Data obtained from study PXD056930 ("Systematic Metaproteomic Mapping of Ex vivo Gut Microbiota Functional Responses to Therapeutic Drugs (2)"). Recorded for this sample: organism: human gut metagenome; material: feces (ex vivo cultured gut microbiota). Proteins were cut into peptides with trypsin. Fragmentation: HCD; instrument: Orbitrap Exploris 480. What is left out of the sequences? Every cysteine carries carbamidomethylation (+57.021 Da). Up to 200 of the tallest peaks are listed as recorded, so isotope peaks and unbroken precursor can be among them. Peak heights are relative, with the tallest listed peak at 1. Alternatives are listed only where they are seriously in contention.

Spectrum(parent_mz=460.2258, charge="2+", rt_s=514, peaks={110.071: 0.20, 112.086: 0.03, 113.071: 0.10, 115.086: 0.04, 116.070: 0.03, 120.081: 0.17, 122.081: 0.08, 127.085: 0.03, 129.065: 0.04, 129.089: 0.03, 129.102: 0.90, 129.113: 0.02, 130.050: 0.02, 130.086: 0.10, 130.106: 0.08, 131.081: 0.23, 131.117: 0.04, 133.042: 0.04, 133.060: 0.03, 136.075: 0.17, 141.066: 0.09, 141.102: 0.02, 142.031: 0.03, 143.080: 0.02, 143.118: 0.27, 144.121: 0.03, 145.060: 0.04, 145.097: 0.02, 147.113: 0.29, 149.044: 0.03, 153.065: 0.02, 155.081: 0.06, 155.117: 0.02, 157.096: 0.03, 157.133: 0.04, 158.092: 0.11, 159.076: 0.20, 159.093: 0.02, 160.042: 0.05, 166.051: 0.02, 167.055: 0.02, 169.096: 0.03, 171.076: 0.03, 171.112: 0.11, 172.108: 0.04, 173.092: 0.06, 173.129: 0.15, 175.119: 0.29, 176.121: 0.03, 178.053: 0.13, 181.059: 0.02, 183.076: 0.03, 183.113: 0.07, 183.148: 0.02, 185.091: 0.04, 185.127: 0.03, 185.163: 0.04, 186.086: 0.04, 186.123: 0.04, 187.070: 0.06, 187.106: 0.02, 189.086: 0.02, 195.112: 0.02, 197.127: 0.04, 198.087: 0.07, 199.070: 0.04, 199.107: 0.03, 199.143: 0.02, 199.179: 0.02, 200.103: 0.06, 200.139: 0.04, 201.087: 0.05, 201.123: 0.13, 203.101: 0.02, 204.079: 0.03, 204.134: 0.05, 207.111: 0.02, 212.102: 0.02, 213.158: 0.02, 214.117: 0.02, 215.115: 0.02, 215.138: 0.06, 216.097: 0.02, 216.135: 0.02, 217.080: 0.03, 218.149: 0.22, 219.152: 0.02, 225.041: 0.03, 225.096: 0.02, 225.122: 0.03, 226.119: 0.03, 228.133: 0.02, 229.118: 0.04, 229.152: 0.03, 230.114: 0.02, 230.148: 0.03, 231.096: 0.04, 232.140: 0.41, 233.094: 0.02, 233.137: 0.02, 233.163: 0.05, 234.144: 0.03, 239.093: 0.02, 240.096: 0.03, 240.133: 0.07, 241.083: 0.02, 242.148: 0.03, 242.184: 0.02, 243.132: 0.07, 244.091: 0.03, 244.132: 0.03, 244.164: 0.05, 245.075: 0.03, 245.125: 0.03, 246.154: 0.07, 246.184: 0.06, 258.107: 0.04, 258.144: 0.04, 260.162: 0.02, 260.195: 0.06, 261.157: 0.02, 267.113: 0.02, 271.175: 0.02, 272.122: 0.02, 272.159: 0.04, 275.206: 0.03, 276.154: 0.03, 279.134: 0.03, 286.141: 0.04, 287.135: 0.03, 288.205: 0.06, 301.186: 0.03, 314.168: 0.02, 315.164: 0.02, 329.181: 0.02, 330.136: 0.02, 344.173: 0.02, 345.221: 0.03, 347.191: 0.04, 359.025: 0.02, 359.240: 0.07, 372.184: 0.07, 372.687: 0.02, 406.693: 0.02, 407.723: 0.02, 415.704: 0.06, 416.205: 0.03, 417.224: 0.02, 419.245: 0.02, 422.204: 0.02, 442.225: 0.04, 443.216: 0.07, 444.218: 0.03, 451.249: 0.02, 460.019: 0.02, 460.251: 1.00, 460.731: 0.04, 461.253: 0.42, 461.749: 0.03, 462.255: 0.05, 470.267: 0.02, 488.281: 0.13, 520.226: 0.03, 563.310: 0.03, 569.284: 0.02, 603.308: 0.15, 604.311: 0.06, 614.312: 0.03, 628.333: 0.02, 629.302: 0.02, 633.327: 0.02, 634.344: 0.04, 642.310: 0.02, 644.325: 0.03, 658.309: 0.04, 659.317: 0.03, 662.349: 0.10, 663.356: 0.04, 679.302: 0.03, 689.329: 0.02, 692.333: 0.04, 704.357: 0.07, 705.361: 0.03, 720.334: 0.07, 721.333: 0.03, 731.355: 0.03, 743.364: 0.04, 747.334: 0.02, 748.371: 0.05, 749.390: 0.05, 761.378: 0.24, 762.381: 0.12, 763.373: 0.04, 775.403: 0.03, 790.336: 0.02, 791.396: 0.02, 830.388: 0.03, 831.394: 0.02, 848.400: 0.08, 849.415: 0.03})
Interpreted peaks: 175.119 [y1] | 288.205 [y2] | 359.240 [y3] | 488.281 [y4] | 603.308 [y5] | 704.357 [y6] | 761.378 [y7] | 159.076 [b2] | 216.097 [b3] | 158.092 [y1-NH3] | 271.175 [y2-NH3] | 470.267 [y4-H2O] | 743.364 [y7-H2O] | 372.184 [y7-H2O 2+] | 415.704 [y8-H2O 2+] | 141.066 [b2-H2O] | 198.087 [b3-H2O] | 131.081 [a2] | 314.168 [EAI internal] | 112.086 [imm. R-NH3] | 129.113 [imm. R] | 176.121 [y1 isotope] | 372.687 [y7-H2O 2+ isotope] | 416.205 [y8-H2O 2+ isotope] | 604.311 [y5 isotope] | 705.361 [y6 isotope] | 762.381 [y7 isotope]
Sequence: ASGTDEAIR (very high)
Mods: none
Calculated monoisotopic mass: 918.4407 Da
Cleavages seen: 7 of 8
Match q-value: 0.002
Neutral mass: 918.437 Da
Stretches of unproven order: A1-S2